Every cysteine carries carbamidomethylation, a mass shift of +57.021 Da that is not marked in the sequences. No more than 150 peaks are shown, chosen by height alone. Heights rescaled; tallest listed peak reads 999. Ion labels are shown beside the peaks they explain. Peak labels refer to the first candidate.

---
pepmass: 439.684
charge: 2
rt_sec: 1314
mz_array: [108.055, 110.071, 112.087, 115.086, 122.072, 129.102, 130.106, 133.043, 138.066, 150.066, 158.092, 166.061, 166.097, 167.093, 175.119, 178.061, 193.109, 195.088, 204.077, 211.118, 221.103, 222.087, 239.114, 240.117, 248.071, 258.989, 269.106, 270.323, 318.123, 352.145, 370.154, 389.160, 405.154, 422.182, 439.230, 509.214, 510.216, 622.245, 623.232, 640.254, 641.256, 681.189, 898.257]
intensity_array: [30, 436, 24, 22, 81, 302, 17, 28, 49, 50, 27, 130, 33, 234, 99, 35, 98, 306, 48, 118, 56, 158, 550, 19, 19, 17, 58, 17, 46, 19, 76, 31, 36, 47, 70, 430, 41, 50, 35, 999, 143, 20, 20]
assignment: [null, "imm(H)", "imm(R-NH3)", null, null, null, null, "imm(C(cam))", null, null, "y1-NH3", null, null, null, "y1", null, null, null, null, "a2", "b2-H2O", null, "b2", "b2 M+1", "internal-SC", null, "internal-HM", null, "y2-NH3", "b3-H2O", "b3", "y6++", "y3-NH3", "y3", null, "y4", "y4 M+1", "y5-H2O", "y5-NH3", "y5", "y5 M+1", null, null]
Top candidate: THMSSCR, 99%
Elemental formula: C32H55N13O12S2 | Theoretical neutral mass: 877.3535 Da | Bond coverage: 5 of 6 | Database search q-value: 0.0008 | Source protein: Zinc finger CCHC domain-containing protein 17 (ZCCHC17, Q9NP64)

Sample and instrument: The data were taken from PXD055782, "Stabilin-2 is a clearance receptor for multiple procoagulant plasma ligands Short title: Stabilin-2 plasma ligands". The origin of the sample is Homo sapiens. Recorded for this sample: material: cultured cells incubated with human plasma; treatment: human plasma and biotin (TurboID proximity labeling); extract: streptavidin pull-down of biotinylated proteins. The protein sample was treated with trypsin for digestion. Measured on Q Exactive (HCD).